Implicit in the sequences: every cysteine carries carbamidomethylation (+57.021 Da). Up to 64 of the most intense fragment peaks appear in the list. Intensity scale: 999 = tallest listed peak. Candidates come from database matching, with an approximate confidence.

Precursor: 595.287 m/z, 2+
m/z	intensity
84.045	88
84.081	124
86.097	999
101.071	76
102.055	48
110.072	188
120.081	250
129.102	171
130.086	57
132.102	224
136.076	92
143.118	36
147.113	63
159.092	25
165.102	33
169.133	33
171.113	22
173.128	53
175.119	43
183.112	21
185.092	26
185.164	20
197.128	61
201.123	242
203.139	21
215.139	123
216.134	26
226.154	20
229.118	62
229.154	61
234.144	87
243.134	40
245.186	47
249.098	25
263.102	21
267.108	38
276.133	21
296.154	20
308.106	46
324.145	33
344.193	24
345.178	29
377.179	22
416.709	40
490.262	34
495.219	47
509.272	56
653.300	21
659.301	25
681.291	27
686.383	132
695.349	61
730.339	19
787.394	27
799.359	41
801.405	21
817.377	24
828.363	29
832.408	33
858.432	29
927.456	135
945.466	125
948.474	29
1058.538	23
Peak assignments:
147.113,y1+ +K
234.144,y2+ +S
509.272,y4+ +FQ
695.349,y5+ +W
832.408,y6+ +H
416.709,y6++
229.118,b2+ +DL
495.219,b4+ +EH
681.291,b5+ +W
828.363,b6+ +F
129.102,y1-H2O+
130.086,y1-NH3+
216.134,y2-H2O+
344.193,y3-H2O+
345.178,y3-NH3+
201.123,a2+
653.300,a5+
249.098,internal EH-H2O
267.108,internal EH
276.133,internal FQ
324.145,internal HW
84.045,imm E-H2O
84.081,imm K-NH3
86.097,imm L/I
101.071,imm Q
102.055,imm E
110.072,imm H
120.081,imm F
159.092,imm W
Plausible peptides:
  DLEHWFQSK - 0.99
Mods: none; Calculated monoisotopic mass: 1188.5564 Da; Intensity explained: 63%; From protein: Keratin 91 (krt91, Q6DHB6); Protein's organism: Danio rerio; Observed mass: 1188.559 Da; Stretches of unproven order: D1-L2
Likely interfering peptide: ELFDPVISDR (2+), giving y1+ 175.119, b2+ 243.134, y3+ 377.179, y4+ 490.262, y6+ 686.383, y7+ 801.405, y8+ 948.474

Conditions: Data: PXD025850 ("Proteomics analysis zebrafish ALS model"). Sample origin: Danio rerio. Sample details: material: whole larvae; time: 6 days post fertilization. The protein sample was treated with trypsin for digestion. Instrument | Q Exactive.